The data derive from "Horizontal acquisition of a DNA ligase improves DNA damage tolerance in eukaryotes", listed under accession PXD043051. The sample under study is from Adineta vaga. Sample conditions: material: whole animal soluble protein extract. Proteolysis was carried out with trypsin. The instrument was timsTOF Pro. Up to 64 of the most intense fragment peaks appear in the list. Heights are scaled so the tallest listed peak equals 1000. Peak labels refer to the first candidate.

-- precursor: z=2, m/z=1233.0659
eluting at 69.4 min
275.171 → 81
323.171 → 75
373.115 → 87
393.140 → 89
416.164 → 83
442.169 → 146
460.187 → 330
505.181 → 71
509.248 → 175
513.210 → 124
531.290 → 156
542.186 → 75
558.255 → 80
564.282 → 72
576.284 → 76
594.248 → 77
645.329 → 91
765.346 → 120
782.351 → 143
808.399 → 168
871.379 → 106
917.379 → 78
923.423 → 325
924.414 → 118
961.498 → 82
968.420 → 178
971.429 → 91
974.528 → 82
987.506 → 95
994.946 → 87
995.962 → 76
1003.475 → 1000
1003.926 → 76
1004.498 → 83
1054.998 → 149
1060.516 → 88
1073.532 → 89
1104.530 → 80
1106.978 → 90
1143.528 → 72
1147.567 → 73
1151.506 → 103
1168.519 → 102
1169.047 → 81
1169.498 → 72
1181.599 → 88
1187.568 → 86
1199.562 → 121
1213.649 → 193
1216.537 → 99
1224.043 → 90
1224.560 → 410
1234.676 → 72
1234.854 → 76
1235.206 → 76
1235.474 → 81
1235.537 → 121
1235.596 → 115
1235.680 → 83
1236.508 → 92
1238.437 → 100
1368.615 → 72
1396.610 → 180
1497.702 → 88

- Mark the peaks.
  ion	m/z
y2	275.171
int PPQ	323.171
int DYN	393.140
b4-H2O	442.169
b4	460.187
int PPQW	509.248
y4	531.290
y5	645.329
b7	782.351
y6	808.399
y7	923.423
b8	968.420
y16-NH3++	994.946
y16++	1003.475
y18++	1104.530
b10	1168.519
precursor-H2O++	1224.043
precursor-NH3++	1224.560
y12	1497.702

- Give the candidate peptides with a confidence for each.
  PC(cam)TTPPQWEANIFDYNQQQK, confident

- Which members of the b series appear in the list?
  b4, b7, b8 and b10.

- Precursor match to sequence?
  Using the theoretical m/z of 1233.0632, one obtains an error of +2.2 ppm.

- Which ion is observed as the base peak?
  At m/z 1003.475 the ion is y16++, which denotes the last 16 residues (PPQWEANIFDYNQQQK), charge 2+.